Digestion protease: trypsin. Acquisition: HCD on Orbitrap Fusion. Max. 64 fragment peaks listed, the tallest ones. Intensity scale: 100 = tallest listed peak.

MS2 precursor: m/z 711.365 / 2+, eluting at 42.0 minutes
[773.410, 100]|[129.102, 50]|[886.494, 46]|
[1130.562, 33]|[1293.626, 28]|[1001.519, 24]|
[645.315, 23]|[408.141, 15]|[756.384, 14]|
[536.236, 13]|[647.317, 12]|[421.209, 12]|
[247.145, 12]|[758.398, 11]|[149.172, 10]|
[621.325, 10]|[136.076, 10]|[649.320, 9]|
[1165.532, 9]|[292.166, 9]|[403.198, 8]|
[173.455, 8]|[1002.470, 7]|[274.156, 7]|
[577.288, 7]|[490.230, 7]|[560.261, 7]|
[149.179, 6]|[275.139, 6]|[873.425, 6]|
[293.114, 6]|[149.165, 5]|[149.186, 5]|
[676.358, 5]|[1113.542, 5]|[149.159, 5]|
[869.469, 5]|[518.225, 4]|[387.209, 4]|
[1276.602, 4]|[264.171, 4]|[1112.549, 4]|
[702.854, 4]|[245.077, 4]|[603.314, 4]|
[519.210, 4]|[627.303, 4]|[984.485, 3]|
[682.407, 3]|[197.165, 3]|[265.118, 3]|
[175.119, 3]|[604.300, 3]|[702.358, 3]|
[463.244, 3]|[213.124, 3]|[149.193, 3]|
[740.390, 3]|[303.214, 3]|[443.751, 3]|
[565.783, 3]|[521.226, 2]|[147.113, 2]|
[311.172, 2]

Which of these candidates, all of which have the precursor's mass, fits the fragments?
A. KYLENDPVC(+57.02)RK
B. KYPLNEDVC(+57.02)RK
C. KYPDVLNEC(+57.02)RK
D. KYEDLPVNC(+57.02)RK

KYEDLPVNC(+57.02)RK, option D.

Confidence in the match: firm
Fragment ions: 147.11: y1+ +K, 303.21: y2+ +R, 463.24: y3+ +C(+57.02), 577.29: y4+ +N, 676.36: y5+ +V, 773.41: y6+ +P, 387.21: y6++, 886.49: y7+ +L, 443.75: y7++, 1001.52: y8+ +D, 1130.56: y9+ +E, 565.78: y9++, 1293.63: y10+ +Y, 647.32: y10++, 292.17: b2+ +KY, 421.21: b3+ +E, 536.24: b4+ +D, 649.32: b5+ +L, 560.26: b9++, 129.10: y1-H2O+, 756.38: y6-NH3+, 869.47: y7-NH3+, 984.49: y8-NH3+, 1112.55: y9-H2O+, 1113.54: y9-NH3+, 1276.60: y10-NH3+, 274.16: b2-H2O+, 275.14: b2-NH3+, 403.20: b3-H2O+, 518.23: b4-H2O+, 519.21: b4-NH3+, 264.17: a2+, 621.33: a5+, 702.36: parent-H2O++, 702.85: parent-NH3++, 245.08: internal-ED, 265.12: internal-YE-CO, 293.11: internal-YE, 311.17: internal-PVN, 408.14: internal-YED, 521.23: internal-YEDL, 627.30: internal-PVNC(+57.02)R, 136.08: imm Y